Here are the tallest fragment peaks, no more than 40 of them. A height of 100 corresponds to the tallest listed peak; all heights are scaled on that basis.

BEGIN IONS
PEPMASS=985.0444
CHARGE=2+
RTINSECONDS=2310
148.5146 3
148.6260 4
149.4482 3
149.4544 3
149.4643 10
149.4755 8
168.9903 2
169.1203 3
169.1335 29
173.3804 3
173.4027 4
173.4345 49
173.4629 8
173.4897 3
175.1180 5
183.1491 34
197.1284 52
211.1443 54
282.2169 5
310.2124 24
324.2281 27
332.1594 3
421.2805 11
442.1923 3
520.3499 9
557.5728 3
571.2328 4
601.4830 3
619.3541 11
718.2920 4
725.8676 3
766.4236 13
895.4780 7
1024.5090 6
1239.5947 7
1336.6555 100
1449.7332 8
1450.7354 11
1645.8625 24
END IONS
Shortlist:
1. [+26.0157]-ALLPVIPSQEEFPYAIR: highly likely
Modified residues: an acetaldehyde adduct on the N-terminus
Theoretical neutral mass: 1968.0720 Da
Precursor error: +1.1 ppm
Explained intensity: 79%
Backbone bonds with an ion: 11 of 16
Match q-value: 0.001
Protein's organism: Clostridioides difficile
Precursor neutral mass: 1968.074 Da
Residues whose order the peaks leave open: A1-L2, S8-Q9, P13-I16
Assignments: 175.1180 = y1, 619.3541 = y5, 766.4236 = y6, 895.4780 = y7, 1024.5090 = y8, 1239.5947 = y10, 1336.6555 = y11, 1449.7332 = y12, 1645.8625 = y14, 211.1443 = b2, 324.2281 = b3, 421.2805 = b4, 520.3499 = b5, 183.1491 = a2, 169.1335 = internal-PV-CO, 197.1284 = internal-PV, 310.2124 = internal-LPV, 332.1594 = internal-PYA, 442.1923 = internal-PSQE, 571.2328 = internal-PSQEE, 1450.7354 = y12 isotope

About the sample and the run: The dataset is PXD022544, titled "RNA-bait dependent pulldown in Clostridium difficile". Sample source (organism): Clostridioides difficile 630. RNA-binding proteins of Clostridium difficile strain 630 were captured from cell lysate with biotinylated bait RNAs on streptavidin beads and identified by mass spectrometry. Experimental condition: strain: 630; material: cell lysate; extract: RNA-bait pull-down eluate (streptavidin beads). Proteins were subjected to digestion with trypsin. MS instrument: Orbitrap Fusion | fragmentation: HCD.